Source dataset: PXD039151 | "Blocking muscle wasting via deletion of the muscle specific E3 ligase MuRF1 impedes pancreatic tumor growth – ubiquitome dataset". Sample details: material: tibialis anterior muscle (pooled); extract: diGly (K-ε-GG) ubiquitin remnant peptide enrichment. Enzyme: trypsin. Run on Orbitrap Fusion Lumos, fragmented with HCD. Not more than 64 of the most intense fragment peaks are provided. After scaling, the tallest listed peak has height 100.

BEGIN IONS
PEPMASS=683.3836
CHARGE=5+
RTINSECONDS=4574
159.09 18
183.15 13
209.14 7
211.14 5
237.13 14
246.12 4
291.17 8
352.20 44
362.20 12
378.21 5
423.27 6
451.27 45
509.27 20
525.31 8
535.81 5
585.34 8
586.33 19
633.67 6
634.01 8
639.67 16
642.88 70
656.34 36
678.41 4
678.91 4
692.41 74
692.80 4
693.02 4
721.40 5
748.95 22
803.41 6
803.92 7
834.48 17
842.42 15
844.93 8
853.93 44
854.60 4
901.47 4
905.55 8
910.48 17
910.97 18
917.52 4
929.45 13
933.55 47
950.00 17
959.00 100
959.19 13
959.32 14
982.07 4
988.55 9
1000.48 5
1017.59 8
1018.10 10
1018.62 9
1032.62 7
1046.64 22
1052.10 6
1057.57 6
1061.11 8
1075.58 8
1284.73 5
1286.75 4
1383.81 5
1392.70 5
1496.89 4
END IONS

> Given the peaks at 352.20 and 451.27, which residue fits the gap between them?
The match is valine (V): gap 99.07, residue mass 99.07.

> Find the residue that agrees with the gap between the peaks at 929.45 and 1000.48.
The gap amounts to 71.03; the matching residue is alanine (A) at residue mass 71.04.

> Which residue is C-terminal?
K = lysine.

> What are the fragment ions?
159.09 [W immonium] | 183.15 [int(PI-CO)] | 209.14 [int(HV-CO)] | 211.14 [int(PI)] | 237.13 [int(HV)] | 291.17 [y3] | 352.20 [b3] | 362.20 [y4] | 423.27 [a4] | 451.27 [b4] | 509.27 [y5] | 525.31 [int(PITGR)] | 586.33 [b11++] | 639.67 [y18+++] | 642.88 [b12++] | 656.34 [y6] | 692.41 [b13++] | 748.95 [b14++] | 803.41 [y15++] | 803.92 [y15++ 13C] | 842.42 [y7] | 844.93 [y16-H2O++] | 853.93 [y16++] | 901.47 [y17-H2O++] | 910.48 [y17++] | 929.45 [y8] | 950.00 [y18-H2O++] | 959.00 [y18++] | 1000.48 [y9] | 1284.73 [b12] | 1383.81 [b13] | 1392.70 [y13] | 1496.89 [b14]

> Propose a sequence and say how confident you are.
TIHVPAGRPIELVIPITGRPPPTASWFFAGSK [0.99]

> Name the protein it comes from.
Titin (Ttn, A2ASS6), residues 31536 to 31567.

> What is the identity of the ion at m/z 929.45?
The peak at m/z 929.45 is y8: the last 8 residues (SWFFAGSK), charge 1+.

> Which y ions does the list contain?
y3, y4, y5, y6, y7, y8, y9, y13, y15, y16, y17 and y18.